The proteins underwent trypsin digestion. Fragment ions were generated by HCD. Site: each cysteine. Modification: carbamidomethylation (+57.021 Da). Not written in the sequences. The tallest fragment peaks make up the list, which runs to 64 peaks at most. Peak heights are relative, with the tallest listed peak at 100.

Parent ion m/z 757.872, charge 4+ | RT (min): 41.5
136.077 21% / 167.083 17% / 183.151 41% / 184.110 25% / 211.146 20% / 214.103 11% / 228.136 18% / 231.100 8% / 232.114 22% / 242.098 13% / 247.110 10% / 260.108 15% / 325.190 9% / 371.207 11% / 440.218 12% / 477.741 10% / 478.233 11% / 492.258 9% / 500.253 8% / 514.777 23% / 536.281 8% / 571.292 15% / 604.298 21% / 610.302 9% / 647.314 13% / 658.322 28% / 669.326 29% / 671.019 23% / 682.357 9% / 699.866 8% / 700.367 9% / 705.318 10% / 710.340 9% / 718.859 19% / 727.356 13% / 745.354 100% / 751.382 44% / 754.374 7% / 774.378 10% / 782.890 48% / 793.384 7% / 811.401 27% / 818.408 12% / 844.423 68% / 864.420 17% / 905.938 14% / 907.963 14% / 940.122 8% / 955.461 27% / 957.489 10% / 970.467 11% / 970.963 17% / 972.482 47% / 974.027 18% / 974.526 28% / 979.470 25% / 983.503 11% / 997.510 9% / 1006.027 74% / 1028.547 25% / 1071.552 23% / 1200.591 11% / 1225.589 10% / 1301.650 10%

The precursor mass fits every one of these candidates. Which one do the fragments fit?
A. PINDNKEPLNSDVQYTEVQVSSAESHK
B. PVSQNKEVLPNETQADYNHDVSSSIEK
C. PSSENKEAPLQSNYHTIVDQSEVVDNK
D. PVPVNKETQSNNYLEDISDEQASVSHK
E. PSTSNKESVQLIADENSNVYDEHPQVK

A, i.e. PINDNKEPLNSDVQYTEVQVSSAESHK. Matching b and y ions: 22 for A, 4 for B, 0 for C, 3 for D and 1 for E.

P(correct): 0.99
Fragment annotation: y3 +SHK at 371.21, y4 +E at 500.25, y5 +A at 571.29, y6 +S at 658.32, y7 +S at 745.35, y8 +V at 844.42, y9 +Q at 972.48, y10 +V at 1071.55, y10++ at 536.28, y11 +E at 1200.59, y12 +T at 1301.65, y25+++ at 940.12, b2 +PI at 211.15, b3 +N at 325.19, b4 +D at 440.22, b6 +NK at 682.36, b7 +E at 811.40, b12++ at 669.33, b13++ +V at 718.86, b14++ +Q at 782.89, b15++ +Y at 864.42, b17++ +TE at 979.47, y9-NH3 at 955.46, y9-H2O++ at 477.74, y9-NH3++ at 478.23, b7-H2O at 793.38, b13-NH3++ at 710.34, b14-NH3++ at 774.38, b16-H2O++ at 905.94, b17-H2O++ at 970.47, b17-NH3++ at 970.96, a2 at 183.15, int IN at 228.14, int TE at 231.10, Y immonium at 136.08